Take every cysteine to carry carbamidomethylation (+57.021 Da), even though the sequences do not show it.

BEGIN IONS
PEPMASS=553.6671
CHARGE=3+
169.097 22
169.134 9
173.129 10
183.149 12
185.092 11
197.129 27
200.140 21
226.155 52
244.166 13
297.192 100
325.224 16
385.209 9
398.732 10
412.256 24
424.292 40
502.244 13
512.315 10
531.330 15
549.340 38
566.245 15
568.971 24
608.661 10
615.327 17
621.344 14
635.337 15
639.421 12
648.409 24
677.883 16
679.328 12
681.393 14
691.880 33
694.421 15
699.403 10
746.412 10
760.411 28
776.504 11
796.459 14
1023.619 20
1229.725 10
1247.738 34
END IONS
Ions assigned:
- 244.166: y2
- 412.256: y4
- 699.403: y7
- 796.459: y8
- 398.732: y8(2+)
- 549.340: b5
- 648.409: b6
- 776.504: b7
- 1247.738: b12
- 226.155: y2-18
- 297.192: y3-18
- 681.393: y7-18
- 531.330: b5-18
- 1229.725: b12-18
- 197.129: a2
- 325.224: internal PKV
- 385.209: internal PSSL
- 424.292: internal PKVV
- 639.421: internal PKVVKS
Proposed peptide: [-17.0265]-QIPKVVKSPSSLPAKP 90%
Error: +1.7 ppm; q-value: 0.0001; Precursor neutral mass: 1657.979 Da; Stretches of unproven order: Q1-V5, S10-L12, P13-A14, K15-P16

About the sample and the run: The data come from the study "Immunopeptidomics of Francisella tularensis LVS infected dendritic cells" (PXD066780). There was no protease digestion in this experiment. These spectra were measured on Q Exactive.